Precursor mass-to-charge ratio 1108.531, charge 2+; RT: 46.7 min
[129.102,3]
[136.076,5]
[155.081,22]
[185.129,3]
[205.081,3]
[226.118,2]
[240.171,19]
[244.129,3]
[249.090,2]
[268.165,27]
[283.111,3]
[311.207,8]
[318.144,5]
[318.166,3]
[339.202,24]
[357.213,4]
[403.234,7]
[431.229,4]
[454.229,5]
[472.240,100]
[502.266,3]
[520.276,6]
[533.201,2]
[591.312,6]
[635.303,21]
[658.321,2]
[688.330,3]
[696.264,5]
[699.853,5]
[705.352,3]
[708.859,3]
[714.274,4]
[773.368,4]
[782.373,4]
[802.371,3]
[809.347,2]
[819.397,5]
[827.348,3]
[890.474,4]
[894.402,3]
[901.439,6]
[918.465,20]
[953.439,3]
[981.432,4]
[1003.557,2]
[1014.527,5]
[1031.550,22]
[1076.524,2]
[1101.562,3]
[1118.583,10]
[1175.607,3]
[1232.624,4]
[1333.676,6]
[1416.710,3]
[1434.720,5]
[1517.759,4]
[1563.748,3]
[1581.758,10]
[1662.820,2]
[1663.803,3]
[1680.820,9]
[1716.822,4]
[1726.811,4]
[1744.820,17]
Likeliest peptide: KDLYANNVLSGGTTM(ox)YPGIAD (0.99)
Formula: C96H150N24O34S; Calculated monoisotopic mass: 2215.0467 Da; Explained intensity: 83%; Bond coverage: 17 of 20; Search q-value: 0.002; Peptide ends: one end was not made by the enzyme
Ion assignments:
immonium Y: 136.076
internal-PG: 155.081
internal-IA: 185.129
y(2)+: 205.081
b(2)-H2O+: 226.118
b(2)+: 244.129
internal-TM(ox): 249.090
internal-PGI: 268.165
internal-YPG: 318.144
y(3)+: 318.166
b(3)-H2O+: 339.202
b(3)+: 357.213
internal-YPGI: 431.229
y(5)-H2O+: 454.229
y(5)+: 472.240
b(4)-H2O+: 502.266
b(4)+: 520.276
b(5)+: 591.312
y(6)+: 635.303
b(6)-NH3+: 688.330
b(6)+: 705.352
b(14)-H2O++: 708.859
b(15)-H2O++: 782.373
b(7)-NH3+: 802.371
b(7)+: 819.397
a(8)+: 890.474
b(8)-NH3+: 901.439
b(8)+: 918.465
a(9)+: 1003.557
b(9)-NH3+: 1014.527
b(9)+: 1031.550
precursor-CH4SO++: 1076.524
b(10)-NH3+: 1101.562
b(10)+: 1118.583
b(11)+: 1175.607
b(12)+: 1232.624
b(13)+: 1333.676
b(14)-H2O+: 1416.710
b(14)+: 1434.720
b(15)-CH4SO+: 1517.759
b(15)-H2O+: 1563.748
b(15)+: 1581.758
b(16)-CH4SO+: 1680.820
a(16)+: 1716.822
b(16)-H2O+: 1726.811
b(16)+: 1744.820

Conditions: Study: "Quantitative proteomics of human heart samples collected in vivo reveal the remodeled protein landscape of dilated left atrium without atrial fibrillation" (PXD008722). Sample origin: Homo sapiens. Sample details: material: right atrium biopsy; clinical group: mitral valve regurgitation; fraction: 8. Proteolytic enzyme: trypsin. Mass spectrometer: Q Exactive. Fragmentation method: HCD.